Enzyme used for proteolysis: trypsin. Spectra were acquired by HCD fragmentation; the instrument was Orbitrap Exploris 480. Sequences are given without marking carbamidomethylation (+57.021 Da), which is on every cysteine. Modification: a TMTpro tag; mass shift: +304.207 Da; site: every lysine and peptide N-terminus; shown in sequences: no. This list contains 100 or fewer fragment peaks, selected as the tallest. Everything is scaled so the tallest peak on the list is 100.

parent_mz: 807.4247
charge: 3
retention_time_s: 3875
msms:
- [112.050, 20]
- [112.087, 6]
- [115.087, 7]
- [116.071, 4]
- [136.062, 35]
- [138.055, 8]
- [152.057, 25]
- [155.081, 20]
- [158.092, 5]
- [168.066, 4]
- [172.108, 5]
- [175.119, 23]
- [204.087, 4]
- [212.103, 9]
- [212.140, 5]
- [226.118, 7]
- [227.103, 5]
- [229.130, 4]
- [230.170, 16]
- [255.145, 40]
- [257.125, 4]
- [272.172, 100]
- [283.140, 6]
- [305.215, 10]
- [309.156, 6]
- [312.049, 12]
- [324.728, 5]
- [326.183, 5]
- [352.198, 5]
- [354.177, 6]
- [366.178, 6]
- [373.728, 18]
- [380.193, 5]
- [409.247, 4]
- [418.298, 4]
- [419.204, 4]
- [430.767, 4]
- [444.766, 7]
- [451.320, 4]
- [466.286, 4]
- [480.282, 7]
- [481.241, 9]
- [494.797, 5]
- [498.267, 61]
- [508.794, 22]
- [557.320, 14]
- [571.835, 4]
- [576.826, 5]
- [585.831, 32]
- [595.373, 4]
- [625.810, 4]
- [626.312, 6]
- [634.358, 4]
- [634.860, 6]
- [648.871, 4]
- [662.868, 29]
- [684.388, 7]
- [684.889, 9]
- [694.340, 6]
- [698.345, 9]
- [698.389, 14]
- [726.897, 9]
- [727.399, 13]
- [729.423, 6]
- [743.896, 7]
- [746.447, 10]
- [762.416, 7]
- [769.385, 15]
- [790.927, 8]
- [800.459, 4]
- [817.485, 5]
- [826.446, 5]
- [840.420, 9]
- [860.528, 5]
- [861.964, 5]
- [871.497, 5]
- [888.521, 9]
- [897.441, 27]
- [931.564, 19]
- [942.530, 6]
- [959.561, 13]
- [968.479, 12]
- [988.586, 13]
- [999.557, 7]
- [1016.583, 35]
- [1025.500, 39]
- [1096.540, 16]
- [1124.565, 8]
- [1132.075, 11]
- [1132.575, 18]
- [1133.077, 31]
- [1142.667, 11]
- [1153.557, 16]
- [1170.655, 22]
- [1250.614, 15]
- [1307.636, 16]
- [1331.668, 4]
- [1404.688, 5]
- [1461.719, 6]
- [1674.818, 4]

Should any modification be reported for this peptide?
Negative.

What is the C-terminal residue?
It is arginine (R).

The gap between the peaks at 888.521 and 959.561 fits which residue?
The residue mass of alanine (A) is 71.037, which matches the gap of 71.040.

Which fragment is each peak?
175.119 y1, 272.172 y2, 498.267 y4, 698.345 y6, 769.385 y7, 840.420 y8, 897.441 y9, 968.479 y10, 1025.500 y11, 1096.540 y12, 1153.557 y13, 1250.614 y14, 625.810 y14²⁺, 1307.636 y15, 1404.688 y16, 1461.719 y17, 1674.818 y20, 418.298 b1, 746.447 b4, 373.728 b4²⁺, 817.485 b5, 409.247 b5²⁺, 888.521 b6, 444.766 b6²⁺, 959.561 b7, 480.282 b7²⁺, 1016.583 b8, 508.794 b8²⁺, 557.320 b9²⁺, 1170.655 b10, 585.831 b10²⁺, 634.358 b11²⁺, 662.868 b12²⁺, 698.389 b13²⁺, 726.897 b14²⁺, 762.416 b15²⁺, 790.927 b16²⁺, 826.446 b17²⁺, 861.964 b18²⁺, 158.092 y1-NH3, 255.145 y2-NH3, 481.241 y4-NH3, 694.340 y16-NH3²⁺, 729.423 b4-NH3, 800.459 b5-NH3, 871.497 b6-NH3, 942.530 b7-NH3, 999.557 b8-NH3, 576.826 b10-H2O²⁺, 860.528 a6, 931.564 a7, 988.586 a8, 1142.667 a10, 155.081 int. GP, 212.103 int. GPG, 226.118 int. AGP, 227.103 int. EP, 257.125 int. GAGA, 283.140 int. AGPG, 309.156 int. GPGP, 354.177 int. PGAGA, 380.193 int. PGPGA, 112.087 Imm-R-NH3, 305.215 whole tag, 626.312 y14²⁺ iso1, 634.860 b11²⁺ iso1, 727.399 b14²⁺ iso1

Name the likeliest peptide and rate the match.
LRGDAAAGPGPGAGAGAAAEPEPR (99%)

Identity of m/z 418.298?
The identity of the m/z 418.298 peak is b1: the first residue (L), charge 1+.